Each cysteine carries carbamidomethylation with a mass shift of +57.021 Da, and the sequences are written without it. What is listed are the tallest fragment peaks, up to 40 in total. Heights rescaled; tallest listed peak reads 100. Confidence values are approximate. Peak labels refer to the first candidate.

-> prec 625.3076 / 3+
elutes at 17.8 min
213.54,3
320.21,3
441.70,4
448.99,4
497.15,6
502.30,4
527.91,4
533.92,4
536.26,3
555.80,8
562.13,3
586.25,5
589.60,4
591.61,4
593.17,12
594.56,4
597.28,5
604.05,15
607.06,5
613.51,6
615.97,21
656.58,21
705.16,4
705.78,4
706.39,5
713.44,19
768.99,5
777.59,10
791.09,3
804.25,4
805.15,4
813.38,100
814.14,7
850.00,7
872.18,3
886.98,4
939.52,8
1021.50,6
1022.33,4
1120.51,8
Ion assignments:
- b3, 320.21
- y7++, 441.70
- b4, 448.99
- y9++, 555.80
- b5, 562.13
- y10++, 613.51
- y11++, 656.58
- y12++, 713.44
- y13++, 777.59
- y14++, 813.38
- y15++, 886.98
- b10, 1120.51
Best match: TM[Oxidation]AELSDVEKNQISHR
ID confidence: very high, 99%
Monoisotopic mass: 1872.9000 Da | Precursor error: +0.5 ppm | Intensity explained: 54% | Protein: dITP/XTP pyrophosphatase (C8U37_109122, A0A2T5IKL8) | Position in protein: 172-187 | Stretches of unproven order: V8-E9, N11-R16

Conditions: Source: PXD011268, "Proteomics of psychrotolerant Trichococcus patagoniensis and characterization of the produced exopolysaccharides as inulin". The sample was prepared from Trichococcus patagoniensis. Conditions of this sample: strain: DSM 18806T; material: cells; treatment: growth at 30 °C; extract: French press lysate, in-gel tryptic digest; fraction: gel slice d. Digestion of the proteins employed trypsin. The measurements used LTQ Orbitrap as the mass spectrometer and CID for fragmentation. Fragment tolerance: 0.5 m/z.